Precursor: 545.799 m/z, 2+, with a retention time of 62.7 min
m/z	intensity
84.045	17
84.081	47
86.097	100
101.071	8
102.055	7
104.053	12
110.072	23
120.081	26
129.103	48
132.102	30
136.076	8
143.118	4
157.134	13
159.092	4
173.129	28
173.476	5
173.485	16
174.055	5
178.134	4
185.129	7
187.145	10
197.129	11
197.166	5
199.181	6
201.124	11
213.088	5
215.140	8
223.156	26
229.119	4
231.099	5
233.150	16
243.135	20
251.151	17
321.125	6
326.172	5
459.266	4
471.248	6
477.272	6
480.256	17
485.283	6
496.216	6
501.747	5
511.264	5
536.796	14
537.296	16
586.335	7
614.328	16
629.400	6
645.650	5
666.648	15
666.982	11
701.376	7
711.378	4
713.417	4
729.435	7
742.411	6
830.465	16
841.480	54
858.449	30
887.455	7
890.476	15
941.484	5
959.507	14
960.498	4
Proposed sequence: SLQREPFTI
Probability correct: 0.99
Theoretical neutral mass: 1089.5819 Da
Order taken from the database: S1-L2, Q3-R4
Labelled peaks: 84.045 (imm(E-H2O)); 86.097 (imm(L/I)); 101.071 (imm(Q)); 102.055 (imm(E)); 120.081 (imm(F)); 132.102 (y1); 173.129 (a2); 201.124 (b2); 215.140 (y2-H2O); 233.150 (y2); 459.266 (y4-H2O); 471.248 (b8-H2O++); 477.272 (y4); 480.256 (b8++); 485.283 (b4); 511.264 (int(QREP)); 536.796 (p-H2O++); 537.296 (p-H2O++ 13C); 586.335 (a5); 614.328 (b5); 711.378 (b6); 858.449 (b7); 890.476 (y7); 941.484 (b8-H2O); 959.507 (b8)

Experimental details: Sample from Homo sapiens. Keep in mind that nobody digested this sample with a protease before measuring it. How were the spectra acquired? On Orbitrap Fusion, using HCD.